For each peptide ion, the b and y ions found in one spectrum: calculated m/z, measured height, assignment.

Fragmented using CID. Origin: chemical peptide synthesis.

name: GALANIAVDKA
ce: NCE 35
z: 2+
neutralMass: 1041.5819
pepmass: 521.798
mz_values: [218.150, 242.150, 313.187, 333.177, 427.230, 432.245, 457.769, 477.274, 493.287, 503.282, 540.314, 611.351, 616.366, 710.420, 730.409, 801.446, 825.446, 914.531, 953.541]
intensity_values: [400, 700, 800, 1500, 600, 1200, 2600, 9999, 200, 2199, 2199, 900, 700, 3100, 1800, 1600, 1800, 300, 300]
ann: ["y2", "b3", "b4", "y3", "b5", "y4", "y9^2+", "b10^2+", "y10^2+", "y5", "b6", "b7", "y6", "b8", "y7", "y8", "b9", "y9", "b10"]

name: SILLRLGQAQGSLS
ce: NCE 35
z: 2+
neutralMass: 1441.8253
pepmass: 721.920
mz_values: [219.134, 314.207, 363.187, 427.292, 441.282, 491.246, 508.778, 540.830, 562.283, 565.320, 569.341, 583.393, 612.857, 621.862, 669.399, 678.404, 690.342, 696.477, 747.363, 753.498, 860.447, 881.557, 952.594, 1016.548, 1080.652, 1129.632, 1137.674, 1224.706, 1242.716]
intensity_values: [217, 435, 435, 326, 217, 1305, 217, 652, 1631, 326, 978, 2282, 4238, 1631, 9999, 543, 1957, 1631, 652, 1413, 1739, 3369, 2500, 1305, 3044, 761, 543, 870, 326]
ann: ["y2", "b3", "y4", "b4", "b8^2+", "y5", "y10^2+", "b10^2+", "y6", "y11^2+", "b11^2+", "b5", "b12^2+", "y12^2+", "b13^2+", "y13^2+", "y7", "b6", "y8", "b7", "y9", "b8", "b9", "y10", "b10", "y11", "b11", "b12", "y12"]

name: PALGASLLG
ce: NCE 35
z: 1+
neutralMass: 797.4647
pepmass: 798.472
mz_values: [282.181, 339.203, 410.240, 497.272, 517.298, 610.356, 630.382, 723.440]
intensity_values: [200, 300, 1100, 1100, 200, 4199, 800, 9999]
ann: ["b3", "b4", "b5", "b6", "y6", "b7", "y7", "b8"]

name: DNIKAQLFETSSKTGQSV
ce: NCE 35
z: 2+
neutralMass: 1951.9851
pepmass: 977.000
mz_values: [343.161, 390.198, 471.256, 491.246, 512.251, 530.277, 542.293, 580.801, 585.786, 619.341, 624.317, 642.328, 670.352, 706.373, 731.880, 741.875, 782.404, 783.436, 793.405, 805.923, 810.915, 862.465, 874.944, 894.453, 918.460, 919.486, 930.504, 1023.495, 1059.547, 1160.595, 1170.564, 1247.627, 1283.648, 1334.659, 1411.706, 1462.754, 1482.743, 1563.801, 1610.838, 1620.823]
intensity_values: [1000, 100, 700, 900, 100, 100, 1899, 200, 100, 2400, 200, 300, 2099, 3000, 600, 200, 1800, 3501, 4499, 4599, 600, 2900, 4599, 7499, 3000, 6498, 2800, 6000, 3000, 1999, 9999, 1400, 5800, 1200, 3300, 3100, 7299, 600, 900, 400]
ann: ["b3", "y4", "b4", "y5", "y10^2+", "b9^2+", "b5", "b10^2+", "y11^2+", "y6", "b11^2+", "y12^2+", "b6", "y7", "b13^2+", "y14^2+", "b14^2+", "b7", "y8", "y15^2+", "b15^2+", "y16^2+", "b16^2+", "y9", "b17^2+", "y17^2+", "b8", "y10", "b9", "b10", "y11", "b11", "y12", "b12", "y13", "b13", "y14", "b14", "y15", "b15"]

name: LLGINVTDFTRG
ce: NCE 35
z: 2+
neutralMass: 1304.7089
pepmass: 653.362
mz_values: [227.175, 232.140, 284.197, 333.188, 397.281, 398.203, 455.225, 480.257, 511.324, 540.278, 595.283, 596.820, 610.392, 615.846, 696.331, 711.440, 795.400, 826.467, 909.442, 973.535, 1022.527, 1074.583, 1079.548, 1192.632]
intensity_values: [1300, 200, 1700, 300, 1100, 600, 300, 2099, 900, 800, 2400, 2199, 2099, 3701, 8300, 500, 3300, 1000, 9999, 300, 800, 200, 6699, 100]
ann: ["b2", "y2", "b3", "y3", "b4", "y7^2+", "y8^2+", "y4", "b5", "y10^2+", "y5", "y11^2+", "b6", "b11^2+", "y6", "b7", "y7", "b8", "y8", "b9", "y9", "b10", "y10", "y11"]

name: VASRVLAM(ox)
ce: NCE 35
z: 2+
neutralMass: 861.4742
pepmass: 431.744
mz_values: [166.053, 171.113, 237.090, 303.176, 346.692, 349.221, 350.174, 382.210, 414.246, 449.243, 513.314, 605.344, 626.398, 692.376, 697.436, 763.413]
intensity_values: [7499, 2199, 7001, 100, 400, 500, 900, 500, 1200, 300, 900, 300, 9701, 7001, 9999, 800]
ann: ["y1", "b2", "y2", "y5^2+", "y6^2+", "b7^2+", "y3", "y7^2+", "b4", "y4", "b5", "y5", "b6", "y6", "b7", "y7"]

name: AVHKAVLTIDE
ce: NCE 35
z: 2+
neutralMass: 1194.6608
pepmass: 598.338
mz_values: [263.087, 308.172, 360.232, 376.171, 410.756, 436.267, 444.755, 467.298, 477.219, 507.304, 513.285, 524.811, 562.819, 590.303, 606.372, 689.372, 719.456, 760.409, 820.504, 888.504, 933.588, 1025.563, 1048.615]
intensity_values: [3501, 900, 300, 1200, 700, 1600, 1200, 4199, 2199, 1400, 6401, 9999, 2600, 1800, 2500, 700, 5698, 600, 3200, 1500, 3899, 700, 600]
ann: ["y2", "b3", "b7^2+", "y3", "b8^2+", "b4", "y8^2+", "b9^2+", "y4", "b5", "y9^2+", "b10^2+", "y10^2+", "y5", "b6", "y6", "b7", "y7", "b8", "y8", "b9", "y9", "b10"]

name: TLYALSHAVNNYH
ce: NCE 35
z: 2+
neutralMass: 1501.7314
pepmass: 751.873
mz_values: [319.140, 359.169, 378.202, 427.699, 429.229, 433.183, 449.239, 471.215, 478.764, 527.757, 535.785, 547.226, 562.324, 563.275, 592.807, 644.807, 646.294, 649.356, 674.338, 701.349, 717.331, 786.414, 854.390, 857.452, 941.422, 956.520, 1054.506, 1070.563, 1125.544, 1184.606, 1288.607, 1347.669]
intensity_values: [1200, 100, 900, 400, 200, 1000, 1300, 500, 300, 700, 500, 4699, 1100, 1300, 1000, 9999, 3501, 700, 2099, 1600, 4499, 1700, 5600, 3401, 8398, 5800, 3100, 1999, 1800, 2900, 1000, 9198]
ann: ["y2", "y6^2+", "b3", "y7^2+", "b8^2+", "y3", "b4", "y8^2+", "b9^2+", "y9^2+", "b10^2+", "y4", "b5", "y10^2+", "b11^2+", "y11^2+", "y5", "b6", "b12^2+", "y12^2+", "y6", "b7", "y7", "b8", "y8", "b9", "y9", "b10", "y10", "b11", "y11", "b12"]

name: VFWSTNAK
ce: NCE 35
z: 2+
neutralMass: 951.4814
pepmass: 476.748
mz_values: [147.113, 218.150, 247.144, 332.193, 353.680, 427.214, 433.241, 520.273, 621.303, 706.352, 806.383, 853.420]
intensity_values: [100, 200, 3200, 300, 700, 600, 1200, 1700, 400, 9999, 100, 300]
ann: ["y1", "y2", "b2", "y3", "y6^2+", "y7^2+", "y4", "y5", "b5", "y6", "b7", "y7"]

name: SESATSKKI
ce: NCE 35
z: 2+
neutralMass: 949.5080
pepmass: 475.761
mz_values: [217.082, 260.197, 288.689, 304.114, 324.208, 367.724, 375.151, 388.292, 410.214, 432.245, 563.231, 576.372, 647.409, 691.326, 734.441, 819.421]
intensity_values: [5698, 2199, 400, 1500, 100, 7797, 300, 700, 3899, 900, 300, 3701, 2500, 1000, 9999, 1899]
ann: ["b2", "y2", "y5^2+", "b3", "y6^2+", "y7^2+", "b4", "y3", "b8^2+", "y8^2+", "b6", "y5", "y6", "b7", "y7", "b8"]

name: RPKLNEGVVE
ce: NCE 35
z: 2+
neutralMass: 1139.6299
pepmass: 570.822
mz_values: [247.129, 254.161, 305.195, 346.197, 369.716, 382.256, 398.227, 403.219, 447.761, 495.340, 497.296, 532.261, 609.383, 646.304, 738.426, 795.447, 887.483, 894.516, 984.536, 993.584]
intensity_values: [2600, 2900, 200, 100, 200, 800, 400, 100, 6298, 1000, 9999, 200, 900, 100, 1100, 500, 1200, 6098, 200, 600]
ann: ["y2", "b2", "b5^2+", "y3", "b6^2+", "b3", "b7^2+", "y4", "b8^2+", "b4", "b9^2+", "y5", "b5", "y6", "b6", "b7", "y8", "b8", "y9", "b9"]

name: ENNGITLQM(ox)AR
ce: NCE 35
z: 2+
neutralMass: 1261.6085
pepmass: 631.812
mz_values: [244.093, 246.156, 358.136, 393.191, 415.157, 453.247, 510.269, 521.250, 528.241, 567.290, 735.382, 742.373, 848.466, 870.432, 905.487, 1017.467, 1019.530, 1088.504]
intensity_values: [200, 500, 100, 1400, 200, 200, 2500, 3401, 1100, 600, 9999, 300, 600, 100, 800, 100, 400, 200]
ann: ["b2", "y2", "b3", "y3", "b4", "y8^2+", "y9^2+", "y4", "b5", "y10^2+", "y6", "b7", "y7", "b8", "y8", "b9", "y9", "b10"]